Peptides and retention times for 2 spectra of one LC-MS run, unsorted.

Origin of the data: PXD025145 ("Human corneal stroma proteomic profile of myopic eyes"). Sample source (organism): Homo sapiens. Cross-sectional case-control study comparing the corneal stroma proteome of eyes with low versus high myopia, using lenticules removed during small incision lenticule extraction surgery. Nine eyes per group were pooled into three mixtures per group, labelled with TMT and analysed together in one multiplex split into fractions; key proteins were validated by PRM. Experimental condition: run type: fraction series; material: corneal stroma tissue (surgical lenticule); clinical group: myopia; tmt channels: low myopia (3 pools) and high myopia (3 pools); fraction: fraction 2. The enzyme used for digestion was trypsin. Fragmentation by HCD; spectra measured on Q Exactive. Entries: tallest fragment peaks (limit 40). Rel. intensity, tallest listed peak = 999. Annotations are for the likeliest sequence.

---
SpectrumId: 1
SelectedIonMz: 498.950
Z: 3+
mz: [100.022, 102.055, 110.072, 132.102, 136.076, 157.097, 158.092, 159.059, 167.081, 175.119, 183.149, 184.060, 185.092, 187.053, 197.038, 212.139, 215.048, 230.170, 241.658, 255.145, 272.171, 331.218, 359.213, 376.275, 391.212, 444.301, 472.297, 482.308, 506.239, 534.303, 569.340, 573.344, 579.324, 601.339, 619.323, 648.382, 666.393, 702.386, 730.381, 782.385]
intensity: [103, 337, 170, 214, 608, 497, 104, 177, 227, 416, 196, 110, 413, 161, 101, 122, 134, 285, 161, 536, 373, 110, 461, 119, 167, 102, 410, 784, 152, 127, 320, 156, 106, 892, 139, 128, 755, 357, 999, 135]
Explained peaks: 102.055 immonium E, 157.097 internal PS-CO, 158.092 y1-NH3, 167.081 internal PS-H2O, 175.119 y1, 185.092 internal PS, 230.170 tag ion, 241.658 y4^2+, 255.145 y2-NH3, 272.171 y2, 331.218 a1, 359.213 b1, 444.301 a2, 472.297 b2, 482.308 y4, 569.340 y5, 573.344 a3, 601.339 b3, 648.382 y6-H2O, 666.393 y6, 702.386 a4, 730.381 b4
Matches:
#1 (+229.16)-ELEEVPSPLPR (confidence 0.99)
RT (min): 55.2

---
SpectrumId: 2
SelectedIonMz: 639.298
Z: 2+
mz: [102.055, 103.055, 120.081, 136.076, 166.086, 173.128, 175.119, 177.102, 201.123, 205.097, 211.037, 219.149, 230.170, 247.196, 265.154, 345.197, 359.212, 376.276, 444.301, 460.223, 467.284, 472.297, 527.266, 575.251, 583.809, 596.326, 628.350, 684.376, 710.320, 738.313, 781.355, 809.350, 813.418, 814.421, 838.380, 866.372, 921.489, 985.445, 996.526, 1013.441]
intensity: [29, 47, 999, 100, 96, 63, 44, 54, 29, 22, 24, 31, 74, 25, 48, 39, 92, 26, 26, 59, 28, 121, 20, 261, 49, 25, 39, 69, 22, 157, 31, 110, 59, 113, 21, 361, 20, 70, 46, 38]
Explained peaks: 120.081 immonium F, 136.076 immonium Y, 166.086 y1, 177.102 internal GF-CO, 205.097 internal GF, 230.170 tag ion, 265.154 y2, 345.197 b1, 460.223 b2, 575.251 b3, 710.320 a4, 738.313 b4, 781.355 a5, 809.350 b5, 838.380 a6, 866.372 b6, 985.445 a7, 1013.441 b7
Matches:
#1 (+229.16)-DDDYAGFVF (confidence 0.99)
RT (min): 81.9